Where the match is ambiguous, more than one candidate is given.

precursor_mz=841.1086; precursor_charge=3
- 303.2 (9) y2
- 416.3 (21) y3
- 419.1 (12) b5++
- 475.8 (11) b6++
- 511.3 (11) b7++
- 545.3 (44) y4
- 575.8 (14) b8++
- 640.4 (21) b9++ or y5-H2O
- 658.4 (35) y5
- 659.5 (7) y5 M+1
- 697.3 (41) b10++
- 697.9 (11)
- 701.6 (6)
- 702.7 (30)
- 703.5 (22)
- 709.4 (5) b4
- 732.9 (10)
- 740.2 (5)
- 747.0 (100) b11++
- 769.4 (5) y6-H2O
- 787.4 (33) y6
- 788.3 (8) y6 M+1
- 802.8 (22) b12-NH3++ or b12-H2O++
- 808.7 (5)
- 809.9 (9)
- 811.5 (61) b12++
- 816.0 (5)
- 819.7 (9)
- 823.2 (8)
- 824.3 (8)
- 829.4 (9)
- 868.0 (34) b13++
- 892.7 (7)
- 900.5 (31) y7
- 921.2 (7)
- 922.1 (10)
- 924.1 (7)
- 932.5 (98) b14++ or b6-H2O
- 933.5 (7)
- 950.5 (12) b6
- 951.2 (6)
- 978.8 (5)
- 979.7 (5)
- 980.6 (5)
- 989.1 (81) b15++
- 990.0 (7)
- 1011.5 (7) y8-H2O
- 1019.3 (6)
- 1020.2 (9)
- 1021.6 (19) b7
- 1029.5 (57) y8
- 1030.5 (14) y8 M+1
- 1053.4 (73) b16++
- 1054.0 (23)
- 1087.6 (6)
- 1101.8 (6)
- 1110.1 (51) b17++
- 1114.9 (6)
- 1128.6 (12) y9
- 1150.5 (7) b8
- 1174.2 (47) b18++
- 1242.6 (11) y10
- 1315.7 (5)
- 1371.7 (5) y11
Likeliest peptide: [+229.1629]-HQVDQLAEENVELELELQR (prob. 0.99)
PTMs: a TMT 6/10/11-plex tag on the N-terminus; Elemental formula: C105[13C]4H178N29[15N]O38; Calculated mass: 2520.3023 Da; Backbone bonds with an ion: 15 of 18; Species: Homo sapiens

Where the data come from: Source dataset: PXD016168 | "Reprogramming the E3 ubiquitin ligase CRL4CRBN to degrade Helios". The sample was obtained from Homo sapiens. Urea lysis, reduction/alkylation, methanol/chloroform precipitation, LysC/trypsin digestion, TMT 11-plex labelling, high-pH reversed-phase fractionation into 24 pooled fractions; nanoLC 190 min gradient on Orbitrap Fusion Lumos. Sample details: run type: fraction series; strain: Jurkat; material: cells; health: T-cell acute lymphoblastic leukemia cell line; time: 4 hours; tmt channels: vehicle (DMSO) x3, ALV1 1 µM, ALV2 1 µM; fraction: 6. Proteins were proteolysed with trypsin. Tandem mass spectra were obtained on Orbitrap Fusion Lumos by means of CID fragmentation. MS2 resolution: low (0.5 m/z tolerance).